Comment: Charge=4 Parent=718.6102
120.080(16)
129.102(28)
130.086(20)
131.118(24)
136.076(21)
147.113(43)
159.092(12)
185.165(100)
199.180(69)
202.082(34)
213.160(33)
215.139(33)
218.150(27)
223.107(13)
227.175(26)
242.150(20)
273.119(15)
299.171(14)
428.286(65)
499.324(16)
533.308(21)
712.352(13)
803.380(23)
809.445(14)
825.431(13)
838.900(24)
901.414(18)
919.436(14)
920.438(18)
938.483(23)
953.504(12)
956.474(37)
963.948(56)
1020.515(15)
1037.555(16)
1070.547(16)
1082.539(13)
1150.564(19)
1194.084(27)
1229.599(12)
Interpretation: DINTFKLLSYASYC[Carbamidomethyl]IEHGDLELAAK
Reliability: strong
Competing matches: none
Chemical formula: C129H199N31O41S; Calculated monoisotopic mass: 2870.4160 Da; Mass error: -1.5 ppm; Bonds covered: 8 of 24; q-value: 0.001
Interpreted peaks: 147.113 y1 | 218.150 y2 | 953.504 y9 | 1082.539 y10 | 803.380 y14^2 | 920.438 y16^2 | 963.948 y17^2 | 838.900 b14^2 | 129.102 y1-H2O | 130.086 y1-NH3 | 120.080 immonium F | 136.076 immonium Y

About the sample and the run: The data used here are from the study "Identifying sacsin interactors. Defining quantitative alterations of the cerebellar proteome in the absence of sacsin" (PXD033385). The study's record names Homo sapiens and Mus musculus. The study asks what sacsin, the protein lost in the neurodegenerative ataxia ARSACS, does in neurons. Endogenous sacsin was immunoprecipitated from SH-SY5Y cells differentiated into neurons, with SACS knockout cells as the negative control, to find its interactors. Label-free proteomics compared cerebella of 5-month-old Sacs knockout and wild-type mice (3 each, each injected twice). Sample details: strain: C57BL/6; material: cerebellum; genotype: wild type; extract: whole tissue lysate (8 M urea); method: Orbitrap Exploris 480. Proteins were cut into peptides with trypsin. How were the ions fragmented? By HCD.